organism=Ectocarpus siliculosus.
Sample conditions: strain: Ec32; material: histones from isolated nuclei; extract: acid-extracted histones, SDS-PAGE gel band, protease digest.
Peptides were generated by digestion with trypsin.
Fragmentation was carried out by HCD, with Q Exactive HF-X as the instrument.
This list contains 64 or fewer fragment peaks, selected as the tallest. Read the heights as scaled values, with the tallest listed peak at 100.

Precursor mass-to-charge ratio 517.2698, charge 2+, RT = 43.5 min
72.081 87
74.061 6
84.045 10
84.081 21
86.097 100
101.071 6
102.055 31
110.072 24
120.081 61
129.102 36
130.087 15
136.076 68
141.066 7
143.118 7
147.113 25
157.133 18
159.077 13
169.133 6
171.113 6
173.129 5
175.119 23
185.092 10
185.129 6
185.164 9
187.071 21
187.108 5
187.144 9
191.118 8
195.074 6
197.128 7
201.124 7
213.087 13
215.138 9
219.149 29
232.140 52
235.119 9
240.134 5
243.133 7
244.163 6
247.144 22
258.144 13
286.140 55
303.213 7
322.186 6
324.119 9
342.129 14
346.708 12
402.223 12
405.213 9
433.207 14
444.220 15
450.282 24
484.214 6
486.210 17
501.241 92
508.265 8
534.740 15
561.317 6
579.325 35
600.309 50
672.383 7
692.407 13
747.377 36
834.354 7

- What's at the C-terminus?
  Residue: lysine (K).

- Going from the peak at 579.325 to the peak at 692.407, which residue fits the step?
  The two peaks differ by 113.082; this matches leucine or isoleucine (L/I), residue mass 113.084.

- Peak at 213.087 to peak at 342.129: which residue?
  Gap 129.042: glutamate (E), residue mass 129.043.

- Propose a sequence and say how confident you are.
  [-17.0265]-QTELEFRK (99%)

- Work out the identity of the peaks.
  74.061 → T immonium
84.045 → a1
84.081 → K-NH3 immonium
86.097 → L/I immonium
101.071 → Q immonium
102.055 → E immonium
120.081 → F immonium
129.102 → y1-H2O
130.087 → y1-NH3
147.113 → y1
185.092 → a2
195.074 → b2-H2O
213.087 → b2
303.213 → y2
324.119 → b3-H2O
342.129 → b3
346.708 → y5^2
402.223 → y6-H2O^2
444.220 → b7^2
450.282 → y3
508.265 → precursor-H2O^2
561.317 → y4-H2O
579.325 → y4
692.407 → y5
Probably co-isolated: ADVFVGPDGR (2+, m/z 516.76): y1 175.119, b2 187.071, y2 232.140, b3 286.140, b4 433.207, y5 501.241, y6 600.309, y7 747.377